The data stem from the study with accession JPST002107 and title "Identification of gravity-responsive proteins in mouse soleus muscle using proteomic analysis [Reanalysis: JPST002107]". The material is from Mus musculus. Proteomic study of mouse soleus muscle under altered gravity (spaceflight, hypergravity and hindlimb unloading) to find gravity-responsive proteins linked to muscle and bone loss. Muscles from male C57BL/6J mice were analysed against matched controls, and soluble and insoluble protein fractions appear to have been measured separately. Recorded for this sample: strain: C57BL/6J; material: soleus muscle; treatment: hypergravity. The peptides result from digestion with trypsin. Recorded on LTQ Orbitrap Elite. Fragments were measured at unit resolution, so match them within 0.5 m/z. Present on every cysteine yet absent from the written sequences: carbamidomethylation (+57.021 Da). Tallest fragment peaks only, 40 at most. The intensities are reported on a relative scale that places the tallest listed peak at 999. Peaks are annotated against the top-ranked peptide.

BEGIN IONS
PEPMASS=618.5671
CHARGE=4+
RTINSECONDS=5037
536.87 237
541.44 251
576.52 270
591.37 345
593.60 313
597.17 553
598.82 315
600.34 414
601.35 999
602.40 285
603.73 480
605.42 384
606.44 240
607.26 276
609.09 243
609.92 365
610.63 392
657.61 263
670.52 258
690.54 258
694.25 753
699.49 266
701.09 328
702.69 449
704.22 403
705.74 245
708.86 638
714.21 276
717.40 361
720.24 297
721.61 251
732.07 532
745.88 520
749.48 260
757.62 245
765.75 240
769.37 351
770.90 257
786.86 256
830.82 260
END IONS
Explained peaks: no ion series assigned
Top hit: not identified